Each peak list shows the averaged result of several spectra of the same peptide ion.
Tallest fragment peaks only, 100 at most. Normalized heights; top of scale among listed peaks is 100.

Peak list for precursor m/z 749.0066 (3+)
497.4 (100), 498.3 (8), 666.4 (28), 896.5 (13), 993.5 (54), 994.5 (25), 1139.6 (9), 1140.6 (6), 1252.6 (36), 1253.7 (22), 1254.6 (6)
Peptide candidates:
* FYGNLDKWDIPMVC[Carbamidomethyl]DESR (0.60)
* something else (0.40)
Assigned peaks: {"666.4": "y5", "896.5": "y7", "993.5": "y8", "497.4": "y8 2+", "1139.6": "b9", "1252.6": "b10", "994.5": "y8 isotope", "1140.6": "b9 isotope", "1253.7": "b10 isotope"}

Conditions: The biological material was derived from Plasmodium falciparum. Acquired with CID fragmentation. Fragment masses are of low resolution, good to about 0.5 m/z.